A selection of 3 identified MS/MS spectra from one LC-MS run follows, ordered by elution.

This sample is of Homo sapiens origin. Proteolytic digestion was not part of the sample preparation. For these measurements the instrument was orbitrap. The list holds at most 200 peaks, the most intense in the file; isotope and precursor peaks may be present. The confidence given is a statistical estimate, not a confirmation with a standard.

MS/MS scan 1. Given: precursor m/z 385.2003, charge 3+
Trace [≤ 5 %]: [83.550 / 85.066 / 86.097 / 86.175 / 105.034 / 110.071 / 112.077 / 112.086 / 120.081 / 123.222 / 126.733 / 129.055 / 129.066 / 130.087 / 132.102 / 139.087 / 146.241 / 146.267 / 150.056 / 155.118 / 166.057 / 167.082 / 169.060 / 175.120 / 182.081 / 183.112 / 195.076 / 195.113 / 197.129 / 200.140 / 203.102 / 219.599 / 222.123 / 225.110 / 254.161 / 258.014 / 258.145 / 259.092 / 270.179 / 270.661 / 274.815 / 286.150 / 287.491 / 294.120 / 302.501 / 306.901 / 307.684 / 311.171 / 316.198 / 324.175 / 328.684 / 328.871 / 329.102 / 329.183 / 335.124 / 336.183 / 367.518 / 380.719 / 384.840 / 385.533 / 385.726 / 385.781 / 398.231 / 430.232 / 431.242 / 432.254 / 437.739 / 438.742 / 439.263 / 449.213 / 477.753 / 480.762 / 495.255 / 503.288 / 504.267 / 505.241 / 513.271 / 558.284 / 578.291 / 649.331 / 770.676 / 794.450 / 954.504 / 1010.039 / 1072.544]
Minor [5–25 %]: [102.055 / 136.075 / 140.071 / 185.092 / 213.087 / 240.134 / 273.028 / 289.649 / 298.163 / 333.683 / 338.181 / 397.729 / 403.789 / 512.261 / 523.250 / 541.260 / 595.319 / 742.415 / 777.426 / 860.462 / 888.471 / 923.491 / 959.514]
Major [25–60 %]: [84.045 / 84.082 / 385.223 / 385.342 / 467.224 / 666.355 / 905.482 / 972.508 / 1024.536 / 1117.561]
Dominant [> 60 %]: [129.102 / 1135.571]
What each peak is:
182.081 y(1)
338.181 y(2)
467.224 y(3)
595.319 y(4)
298.163 y(4)++
666.355 y(5)
333.683 y(5)++
794.450 y(6)
397.729 y(6)++
923.491 y(7)
1024.536 y(8)
972.508 b(8)
449.213 y(3)-H2O
225.110 y(3)-H2O++
578.291 y(4)-NH3
289.649 y(4)-NH3++
649.331 y(5)-NH3
777.426 y(6)-NH3
905.482 y(7)-H2O
213.087 b(2)-H2O
541.260 b(5)-H2O
954.504 b(8)-H2O
477.753 b(8)-H2O++
102.055 a(1)
203.102 a(2)
200.140 int KA
240.134 int EK-H2O
258.145 int EK
286.150 int ER
311.171 int EKA-H2O
329.183 int EKA
84.045 immonium E-H2O
84.082 immonium K-NH3
112.086 immonium R-NH3
136.075 immonium Y
398.231 y(6)++ isotope
Proposed peptide: ETEKAKERY
Confidence: 99%
Monoisotopic mass: 1152.5775 Da
Mass error: +1.4 ppm
Share of listed intensity explained: 51%
Protein match: Tyrosine-protein kinase Fer (FER, P16591)

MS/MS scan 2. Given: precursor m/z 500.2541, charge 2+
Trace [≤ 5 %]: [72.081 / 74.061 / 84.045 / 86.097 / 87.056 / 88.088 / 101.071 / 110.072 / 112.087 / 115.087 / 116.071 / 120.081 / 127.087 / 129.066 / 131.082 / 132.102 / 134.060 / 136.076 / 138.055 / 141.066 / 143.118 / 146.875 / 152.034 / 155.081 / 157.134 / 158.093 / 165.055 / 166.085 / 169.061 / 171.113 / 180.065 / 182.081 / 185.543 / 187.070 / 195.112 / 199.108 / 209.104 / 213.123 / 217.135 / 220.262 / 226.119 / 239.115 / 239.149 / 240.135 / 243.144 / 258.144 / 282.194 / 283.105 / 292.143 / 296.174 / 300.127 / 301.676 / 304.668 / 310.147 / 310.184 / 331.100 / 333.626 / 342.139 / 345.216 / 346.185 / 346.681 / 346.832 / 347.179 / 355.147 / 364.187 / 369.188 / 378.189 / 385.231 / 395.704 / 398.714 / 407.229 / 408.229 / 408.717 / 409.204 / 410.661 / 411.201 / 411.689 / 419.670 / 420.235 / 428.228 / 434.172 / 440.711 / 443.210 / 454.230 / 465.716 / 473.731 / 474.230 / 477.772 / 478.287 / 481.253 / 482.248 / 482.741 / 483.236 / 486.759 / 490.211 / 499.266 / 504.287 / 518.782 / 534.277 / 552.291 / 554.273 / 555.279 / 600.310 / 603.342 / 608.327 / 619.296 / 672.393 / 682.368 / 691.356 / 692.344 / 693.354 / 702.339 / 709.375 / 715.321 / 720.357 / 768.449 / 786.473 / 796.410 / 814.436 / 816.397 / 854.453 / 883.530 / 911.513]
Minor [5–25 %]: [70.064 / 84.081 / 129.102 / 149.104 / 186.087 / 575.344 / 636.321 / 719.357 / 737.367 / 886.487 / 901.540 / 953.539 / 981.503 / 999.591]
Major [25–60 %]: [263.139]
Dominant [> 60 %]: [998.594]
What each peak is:
166.085 y(1)
263.139 y(2)
364.187 y(3)
186.087 b(2)
300.127 b(3)
428.228 b(4)
636.321 b(6)
737.367 b(7)
369.188 b(7)++
483.236 y(4)-H2O
554.273 y(5)-H2O
682.368 y(6)-H2O
796.410 y(7)-H2O
169.061 b(2)-NH3
283.105 b(3)-NH3
411.201 b(4)-NH3
481.253 b(5)-H2O
619.296 b(6)-NH3
310.147 b(6)-NH3++
719.357 b(7)-H2O
409.204 b(8)-NH3++
158.093 a(2)
608.327 a(6)
709.375 a(7)
70.064 immonium P
74.061 immonium T
84.045 immonium Q-NH3
84.081 immonium K-NH3
87.056 immonium N
101.071 immonium Q
110.072 immonium H
120.081 immonium F
555.279 y(5)-H2O isotope
720.357 b(7)-H2O isotope
Proposed peptide: GQNKAHTPF
Confidence: 90%
Monoisotopic mass: 998.4934 Da
Mass error: +0.3 ppm
Share of listed intensity explained: 32%
Protein match: Kinesin-like protein KIF2C (KIF2C, Q99661)

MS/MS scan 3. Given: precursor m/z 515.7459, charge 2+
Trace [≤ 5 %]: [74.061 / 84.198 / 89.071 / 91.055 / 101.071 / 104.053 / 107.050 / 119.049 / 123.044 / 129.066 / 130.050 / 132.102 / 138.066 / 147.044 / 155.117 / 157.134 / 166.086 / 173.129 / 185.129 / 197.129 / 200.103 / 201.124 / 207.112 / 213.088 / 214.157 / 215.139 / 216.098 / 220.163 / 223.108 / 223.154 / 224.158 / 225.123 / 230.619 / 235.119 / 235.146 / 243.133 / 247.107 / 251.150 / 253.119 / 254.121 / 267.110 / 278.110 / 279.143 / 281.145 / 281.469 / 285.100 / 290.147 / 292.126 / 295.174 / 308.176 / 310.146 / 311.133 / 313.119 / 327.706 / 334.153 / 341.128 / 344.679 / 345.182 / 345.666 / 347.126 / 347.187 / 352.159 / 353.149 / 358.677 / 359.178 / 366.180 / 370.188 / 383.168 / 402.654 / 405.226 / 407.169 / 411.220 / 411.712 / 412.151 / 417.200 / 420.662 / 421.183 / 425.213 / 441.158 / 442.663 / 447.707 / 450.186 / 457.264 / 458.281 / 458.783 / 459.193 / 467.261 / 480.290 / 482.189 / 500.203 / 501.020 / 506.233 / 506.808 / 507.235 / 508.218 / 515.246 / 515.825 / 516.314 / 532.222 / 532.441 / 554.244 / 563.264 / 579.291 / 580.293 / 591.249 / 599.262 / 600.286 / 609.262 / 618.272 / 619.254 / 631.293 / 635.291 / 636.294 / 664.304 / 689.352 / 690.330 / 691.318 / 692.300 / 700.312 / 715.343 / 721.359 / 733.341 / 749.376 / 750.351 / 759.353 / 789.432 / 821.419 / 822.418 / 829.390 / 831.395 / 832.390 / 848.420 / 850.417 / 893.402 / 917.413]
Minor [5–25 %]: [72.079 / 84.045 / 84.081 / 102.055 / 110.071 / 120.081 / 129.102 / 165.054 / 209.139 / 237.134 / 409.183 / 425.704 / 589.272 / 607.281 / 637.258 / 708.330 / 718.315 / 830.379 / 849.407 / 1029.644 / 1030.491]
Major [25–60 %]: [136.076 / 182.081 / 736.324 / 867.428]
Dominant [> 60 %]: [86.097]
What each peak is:
182.081 y(1)
237.134 b(2)
352.159 b(3)
409.183 b(4)
506.233 b(5)
607.281 b(6)
736.324 b(7)
849.407 b(8)
425.213 b(8)++
334.153 b(3)-H2O
589.272 b(6)-H2O
718.315 b(7)-H2O
831.395 b(8)-H2O
209.139 a(2)
579.291 a(6)
708.330 a(7)
507.235 precursor-NH3++
215.139 int EI-CO
225.123 int EI-H2O
243.133 int EI
72.079 immonium V
74.061 immonium T
84.045 immonium E-H2O
86.097 immonium L/I
102.055 immonium E
110.071 immonium H
136.076 immonium Y
580.293 a(6) isotope
850.417 b(8) isotope
Proposed peptide: HVDGPTEIY
Confidence: 99%
Monoisotopic mass: 1029.4767 Da
Mass error: +0.5 ppm
Share of listed intensity explained: 59%
Protein match: Protein wntless homolog (WLS, Q5T9L3)